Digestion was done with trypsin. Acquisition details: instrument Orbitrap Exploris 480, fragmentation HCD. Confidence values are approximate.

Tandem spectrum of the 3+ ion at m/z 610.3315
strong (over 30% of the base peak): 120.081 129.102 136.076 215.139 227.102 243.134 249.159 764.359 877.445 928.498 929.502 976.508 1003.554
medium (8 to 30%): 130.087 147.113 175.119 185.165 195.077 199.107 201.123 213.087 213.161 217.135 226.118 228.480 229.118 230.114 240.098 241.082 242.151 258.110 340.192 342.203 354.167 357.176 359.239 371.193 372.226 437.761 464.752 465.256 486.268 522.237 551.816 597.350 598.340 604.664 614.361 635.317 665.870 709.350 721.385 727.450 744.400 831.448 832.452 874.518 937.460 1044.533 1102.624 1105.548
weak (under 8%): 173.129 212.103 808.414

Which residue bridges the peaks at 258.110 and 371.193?
It works out to 113.083, which fits leucine or isoleucine (L/I) (residue mass 113.084).

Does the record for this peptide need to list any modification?
No reportable modification.

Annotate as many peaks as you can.
y1 +K 147.113, y3 +PQ 372.226, y4 +N 486.268, y5 +K 614.361, y6 +L 727.450, y7 +F 874.518, y7++ 437.761, y8 +E 1003.554, y9 +V 1102.624, y9++ 551.816, y11++ +EV 665.870, b2 +QE 258.110, b3 +L 371.193, y1-H2O 129.102, y1-NH3 130.087, y12-NH3++ 721.385, b2-H2O 240.098, b2-NH3 241.082, b3-NH3 354.167, b6-H2O 709.350, b7-H2O 808.414, b8-H2O 937.460, a2 230.114, precursor-NH3+++ 604.664, int. QEV 357.176, Imm-F 120.081

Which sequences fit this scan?
QELQEVVEFLKNPQK [confident]
Probable co-eluting peptide: IEVIEIMTDR (2+, m/z 609.82): y1 175.119, b2 243.134, b3 342.203, y4 522.237, y5 635.317, y6 764.359, y7 877.445, b8 929.502, y8 976.508, b9 1044.533